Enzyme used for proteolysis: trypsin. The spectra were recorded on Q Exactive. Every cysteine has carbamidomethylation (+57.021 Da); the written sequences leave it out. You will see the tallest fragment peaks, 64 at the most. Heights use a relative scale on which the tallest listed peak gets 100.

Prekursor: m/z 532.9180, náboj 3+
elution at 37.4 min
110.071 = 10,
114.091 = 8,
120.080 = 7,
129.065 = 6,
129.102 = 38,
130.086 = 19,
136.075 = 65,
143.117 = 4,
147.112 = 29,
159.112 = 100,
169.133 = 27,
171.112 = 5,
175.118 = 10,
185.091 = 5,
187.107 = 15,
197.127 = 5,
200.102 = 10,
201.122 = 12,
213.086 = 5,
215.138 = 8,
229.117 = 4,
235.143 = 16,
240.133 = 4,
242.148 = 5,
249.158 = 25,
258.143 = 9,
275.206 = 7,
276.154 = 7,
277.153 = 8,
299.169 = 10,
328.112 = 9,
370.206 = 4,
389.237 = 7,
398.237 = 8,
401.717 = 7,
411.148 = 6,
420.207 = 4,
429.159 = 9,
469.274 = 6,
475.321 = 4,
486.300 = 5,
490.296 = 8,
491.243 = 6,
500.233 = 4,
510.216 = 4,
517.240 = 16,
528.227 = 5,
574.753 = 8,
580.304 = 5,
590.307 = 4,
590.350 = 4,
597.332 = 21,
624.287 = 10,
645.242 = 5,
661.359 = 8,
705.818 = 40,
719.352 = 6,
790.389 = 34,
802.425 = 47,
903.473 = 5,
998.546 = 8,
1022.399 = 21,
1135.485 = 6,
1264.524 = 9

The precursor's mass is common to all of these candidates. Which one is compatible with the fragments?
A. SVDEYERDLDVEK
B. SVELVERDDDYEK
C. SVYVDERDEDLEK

C fits best. Count the b and y ions that match: 4 for A, 4 for B and 8 for C.

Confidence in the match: near certain
Peak annotations: 159.112: a2, 136.075: imm. Y, 705.818: y11²⁺, 129.102: y1-H2O, 147.112: y1, 130.086: y1-NH3, 517.240: y8²⁺, 187.107: b2, 624.287: y10²⁺, 258.143: y2-H2O, 574.753: y9²⁺, 276.154: y2, 389.237: y3